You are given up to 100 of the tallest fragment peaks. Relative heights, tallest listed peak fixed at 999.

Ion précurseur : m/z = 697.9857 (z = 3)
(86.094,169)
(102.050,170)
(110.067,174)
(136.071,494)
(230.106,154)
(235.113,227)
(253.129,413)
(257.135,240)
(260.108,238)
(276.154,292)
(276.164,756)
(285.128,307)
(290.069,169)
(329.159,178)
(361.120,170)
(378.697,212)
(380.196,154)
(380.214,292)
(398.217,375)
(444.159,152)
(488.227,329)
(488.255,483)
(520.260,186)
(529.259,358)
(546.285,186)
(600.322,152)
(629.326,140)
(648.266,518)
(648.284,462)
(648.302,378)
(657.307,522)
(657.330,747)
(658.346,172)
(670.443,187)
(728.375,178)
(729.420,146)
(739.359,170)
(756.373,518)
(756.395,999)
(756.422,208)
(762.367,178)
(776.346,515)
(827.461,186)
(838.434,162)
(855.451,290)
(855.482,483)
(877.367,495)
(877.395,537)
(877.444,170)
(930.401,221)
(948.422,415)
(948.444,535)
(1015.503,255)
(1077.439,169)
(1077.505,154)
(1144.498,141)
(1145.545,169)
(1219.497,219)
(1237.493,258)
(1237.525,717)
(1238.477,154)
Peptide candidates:
  HFIMQVVC(+57.02)EATQC(+57.02)PDTR (secure)
Backbone bonds with an ion: 12 of 16 | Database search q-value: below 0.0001 | Measured neutral mass: 2090.935 Da
Identified fragments:
mz,ion
86.094,Imm-L/I
257.135,a2
260.108,int. MQ
276.164,y2
329.159,b5²⁺
361.120,int. C(+57.02)EA
378.697,b6²⁺
380.214,b3-H2O
398.217,b3
488.255,y4
520.260,int. FIMQ
529.259,b4
629.326,a5
648.284,y5
657.307,b5
739.359,b6-NH3
756.395,b6
776.346,y6
827.461,a7
838.434,b7-NH3
855.451,b7
877.395,y7
930.401,y8-H2O
948.422,y8
1015.503,b8
1219.497,y10-H2O
1237.493,y10

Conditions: Organism(s): Homo sapiens. iPSC protein digest analysed without prefractionation on a two-meter monolithic silica C18 capillary column coupled to a TripleTOF 5600; data searched with ProteinPilot, X!Tandem and Comet against UniProt/Swiss-Prot human. Recorded for this sample: strain: 414C2 induced pluripotent stem cell line; material: cells. For digestion, trypsin was used. Instrument: TripleTOF 5600.